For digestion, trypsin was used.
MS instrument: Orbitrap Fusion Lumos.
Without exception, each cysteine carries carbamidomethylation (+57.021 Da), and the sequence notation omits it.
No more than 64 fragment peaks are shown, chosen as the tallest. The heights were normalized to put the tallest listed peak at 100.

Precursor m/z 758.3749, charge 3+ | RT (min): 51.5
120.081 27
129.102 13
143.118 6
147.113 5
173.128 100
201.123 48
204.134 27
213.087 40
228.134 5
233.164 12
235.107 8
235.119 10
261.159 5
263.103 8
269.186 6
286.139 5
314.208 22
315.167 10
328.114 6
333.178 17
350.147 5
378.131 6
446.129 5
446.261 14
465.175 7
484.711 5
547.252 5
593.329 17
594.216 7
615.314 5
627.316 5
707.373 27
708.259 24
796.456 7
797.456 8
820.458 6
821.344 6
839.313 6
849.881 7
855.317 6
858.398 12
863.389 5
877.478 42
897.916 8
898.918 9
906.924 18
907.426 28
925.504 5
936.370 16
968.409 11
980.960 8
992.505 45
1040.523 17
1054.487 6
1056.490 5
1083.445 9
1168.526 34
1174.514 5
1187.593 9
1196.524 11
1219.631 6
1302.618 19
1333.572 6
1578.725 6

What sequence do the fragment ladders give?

In neutral form, the 3+ precursor at m/z 758.3749 has a mass of 2272.103 Da.

Series: y; read from: C-terminus; start: water plus a proton (19.018):
y1 147.113: +128.095 = K
y2 204.134: +57.021 = G
y3 333.178: +129.044 = E
y4 446.261: +113.083 = L/I
y5 593.329: +147.068 = F
y6 707.373: +114.044 = N
y7 820.458: +113.085 = L/I
y8 877.478: +57.020 = G
y9 992.505: +115.027 = D
y11 1219.631: +227.126 = tentatively A + R, or L/I + N, or Q + V, order unknown
y 1578.725: +359.094 = a stretch that the mass alone does not identify
Beyond the last y ion, up to the whole peptide (MH+): 694.39 = a stretch that the mass alone does not identify

b series, reading in from the N-terminus, initial value a proton (1.007):
b2 201.123: +200.116 = tentatively L/I + S, or T + V, order unknown
b3 314.208: +113.085 = L/I
b 1054.487: +740.279 = a stretch that the mass alone does not identify
b 1168.526: +114.039 = N

The complement of y 1578.725 lies 381.18 from b 314.208: a stretch that the mass alone does not identify
The complement of y 992.505 lies 113.09 from b 1168.526: L/I

The steps fix {200.116}L{381.18}{359.094}NLDGLNFLEGK, where a mass stands for residues that they leave open. Any L could be I.

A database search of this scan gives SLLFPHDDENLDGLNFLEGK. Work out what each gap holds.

SL weighs 200.116, for the gap of 200.116.
FPH weighs 381.180, for the gap of 381.18.
DDE weighs 359.096, for the gap of 359.094.
Peptide mass: 2272.101 Da (calculated).

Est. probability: 0.99
Annotation: y1 147.113, y2 204.134, y3 333.178, y4 446.261, y5 593.329, y6 707.373, y7 820.458, y8 877.478, y9 992.505, y11 1219.631, y14 1578.725, y15++ 858.398, y16++ 906.924, b2 201.123, b3 314.208, b9 1054.487, b10 1168.526, y1-H2O 129.102, y3-H2O 315.167, y15-NH3++ 849.881, y16-H2O++ 897.916, b8-H2O 907.426, a2 173.128, int NL 228.134, int LF-CO 233.164, int PH 235.119, int LF 261.159, int LDG 286.139, int PHD 350.147, int PHDD 465.175, int PHDDE 594.216, int PHDDEN 708.259, immonium F 120.081